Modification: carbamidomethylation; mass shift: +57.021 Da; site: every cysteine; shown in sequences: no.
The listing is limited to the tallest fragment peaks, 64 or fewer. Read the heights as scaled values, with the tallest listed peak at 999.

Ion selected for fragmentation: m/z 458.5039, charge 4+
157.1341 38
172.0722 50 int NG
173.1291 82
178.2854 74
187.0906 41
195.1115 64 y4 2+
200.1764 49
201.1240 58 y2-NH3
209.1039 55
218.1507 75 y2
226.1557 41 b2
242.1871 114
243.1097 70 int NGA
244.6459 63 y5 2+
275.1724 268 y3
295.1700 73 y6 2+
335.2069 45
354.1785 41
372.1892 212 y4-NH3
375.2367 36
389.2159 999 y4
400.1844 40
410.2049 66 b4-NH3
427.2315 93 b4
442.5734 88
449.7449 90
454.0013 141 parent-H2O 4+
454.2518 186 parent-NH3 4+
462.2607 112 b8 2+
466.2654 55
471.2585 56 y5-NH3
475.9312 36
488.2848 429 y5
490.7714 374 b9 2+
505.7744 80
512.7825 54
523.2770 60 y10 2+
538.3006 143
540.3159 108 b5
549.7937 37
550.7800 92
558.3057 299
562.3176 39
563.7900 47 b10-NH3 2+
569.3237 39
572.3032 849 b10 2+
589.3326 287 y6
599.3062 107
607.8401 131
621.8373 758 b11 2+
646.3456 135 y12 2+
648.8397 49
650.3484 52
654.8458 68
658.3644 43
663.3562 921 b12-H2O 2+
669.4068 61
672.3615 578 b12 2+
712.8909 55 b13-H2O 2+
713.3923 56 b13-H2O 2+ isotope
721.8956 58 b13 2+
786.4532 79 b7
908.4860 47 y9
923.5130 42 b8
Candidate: KPSNLFVHGYVTVNGAK, probability 99%
Modifications: none
Formula: C84H131N23O23
Intensity explained: 78%
Organism: Escherichia coli
Neutral mass: 1829.986 Da
Order not fixed by the main ion series: K1-P2, S3-N4, F6-V7, A16-K17

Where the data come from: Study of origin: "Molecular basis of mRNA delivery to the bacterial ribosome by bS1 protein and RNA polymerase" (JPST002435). Source organism: Escherichia coli. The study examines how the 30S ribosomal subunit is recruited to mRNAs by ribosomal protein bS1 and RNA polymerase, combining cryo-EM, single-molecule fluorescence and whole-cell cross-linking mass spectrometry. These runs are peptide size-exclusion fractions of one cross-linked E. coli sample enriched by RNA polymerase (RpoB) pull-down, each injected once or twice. Protease for the digest: trypsin. Fragment spectra were generated by HCD and measured on Orbitrap Fusion Lumos.